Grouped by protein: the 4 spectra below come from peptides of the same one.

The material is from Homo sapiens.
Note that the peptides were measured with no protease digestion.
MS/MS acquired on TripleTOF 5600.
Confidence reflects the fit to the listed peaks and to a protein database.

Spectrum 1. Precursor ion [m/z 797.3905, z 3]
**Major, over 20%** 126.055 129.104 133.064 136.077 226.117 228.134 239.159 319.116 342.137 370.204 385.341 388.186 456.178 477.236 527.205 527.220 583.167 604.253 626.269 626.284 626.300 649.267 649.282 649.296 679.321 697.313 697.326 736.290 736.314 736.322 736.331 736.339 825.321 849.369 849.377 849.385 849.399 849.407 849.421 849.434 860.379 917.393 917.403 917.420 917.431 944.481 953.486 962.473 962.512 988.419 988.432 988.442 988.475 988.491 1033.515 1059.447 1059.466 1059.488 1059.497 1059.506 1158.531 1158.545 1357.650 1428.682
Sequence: NPDEAVAYGAAVQAAILSGDKSEN
Assignment confidence: strong, 95%
Explained peaks: 136.077 = imm(Y); 388.186 = internal SGDK; 456.178 = b4; 477.236 = y4; 527.205 = b5; 626.284 = b6; 649.282 = y6; 697.313 = b7; 736.314 = y7; 849.399 = y8; 860.379 = b8; 917.403 = b9; 944.481 = y9-H2O; 962.473 = y9; 988.442 = b10; 1033.515 = y10; 1059.466 = b11; 1158.545 = b12; 1357.650 = b14; 1428.682 = b15

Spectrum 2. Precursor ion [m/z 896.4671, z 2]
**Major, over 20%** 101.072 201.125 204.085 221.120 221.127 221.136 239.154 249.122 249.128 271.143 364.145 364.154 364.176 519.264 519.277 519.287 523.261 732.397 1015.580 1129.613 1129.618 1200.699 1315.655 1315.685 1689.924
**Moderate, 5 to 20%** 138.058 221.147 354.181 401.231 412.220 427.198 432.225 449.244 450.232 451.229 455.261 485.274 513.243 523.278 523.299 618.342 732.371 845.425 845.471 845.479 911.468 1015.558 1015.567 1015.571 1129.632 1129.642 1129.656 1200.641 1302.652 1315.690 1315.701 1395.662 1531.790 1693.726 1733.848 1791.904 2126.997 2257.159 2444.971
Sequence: TFDIDANGILNVSAVDK
Assignment confidence: very strong, 99%
Explained peaks: 221.127 = a2; 249.122 = b2; 364.154 = b3; 519.277 = y5; 618.342 = y6; 732.397 = y7; 845.471 = y8; 1015.580 = y10; 1129.618 = y11; 1200.641 = y12; 1315.685 = y13; 1791.904 = prec

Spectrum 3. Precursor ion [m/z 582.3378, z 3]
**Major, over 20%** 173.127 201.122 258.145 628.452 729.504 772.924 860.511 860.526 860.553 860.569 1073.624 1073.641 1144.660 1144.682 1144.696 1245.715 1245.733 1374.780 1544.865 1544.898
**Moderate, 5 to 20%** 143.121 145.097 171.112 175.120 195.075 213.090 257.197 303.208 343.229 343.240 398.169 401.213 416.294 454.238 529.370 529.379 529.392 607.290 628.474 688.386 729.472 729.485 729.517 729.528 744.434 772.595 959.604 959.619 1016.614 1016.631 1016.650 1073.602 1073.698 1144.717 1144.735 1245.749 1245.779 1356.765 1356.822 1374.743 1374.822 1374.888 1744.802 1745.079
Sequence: SLGIETAGGVMTVLIKR
Assignment confidence: very strong, 99%
Explained peaks: 171.112 = internal LG; 173.127 = a2; 175.120 = y1; 201.122 = b2; 258.145 = b3; 303.208 = y2; 416.294 = y3; 529.379 = y4; 628.452 = y5; 729.504 = y6; 744.434 = y14²⁺; 860.526 = y7; 959.604 = y8; 1016.631 = y9; 1073.641 = y10; 1144.682 = y11; 1245.733 = y12; 1356.765 = y13-H2O; 1374.780 = y13; 1544.898 = y15

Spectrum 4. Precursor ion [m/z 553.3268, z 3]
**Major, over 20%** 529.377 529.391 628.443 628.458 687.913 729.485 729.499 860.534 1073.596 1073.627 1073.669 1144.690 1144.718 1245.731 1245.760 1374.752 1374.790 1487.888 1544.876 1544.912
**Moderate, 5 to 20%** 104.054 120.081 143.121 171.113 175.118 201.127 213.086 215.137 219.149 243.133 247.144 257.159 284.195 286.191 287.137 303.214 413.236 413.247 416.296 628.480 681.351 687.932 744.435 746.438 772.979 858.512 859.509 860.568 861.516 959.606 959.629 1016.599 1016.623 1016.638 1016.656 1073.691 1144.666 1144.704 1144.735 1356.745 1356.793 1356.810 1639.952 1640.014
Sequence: LGIETAGGVMTVLIKR
Assignment confidence: very strong, 99%
Explained peaks: 104.054 = imm(M); 171.113 = b2; 175.118 = y1; 215.137 = internal IE-CO; 243.133 = internal IE; 284.195 = b3; 286.191 = y2-NH3; 303.214 = y2; 413.236 = b4; 416.296 = y3; 529.377 = y4; 628.443 = y5; 681.351 = b8-H2O; 729.499 = y6; 744.435 = y14²⁺; 860.534 = y7; 959.606 = y8; 1016.623 = y9; 1073.669 = y10; 1144.690 = y11; 1245.731 = y12; 1356.745 = y13-H2O; 1374.790 = y13; 1487.888 = y14; 1544.876 = y15

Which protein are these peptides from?
Heat shock cognate 71 kDa protein (HSPA8, P11142).

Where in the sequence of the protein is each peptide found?
NPDEAVAYGAAVQAAILSGDKSEN (364-387), SLGIETAGGVMTVLIKR (400-416), LGIETAGGVMTVLIKR (401-416), TFDIDANGILNVSAVDK (477-493).

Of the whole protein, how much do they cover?
58 of 646 residues; coverage 9%.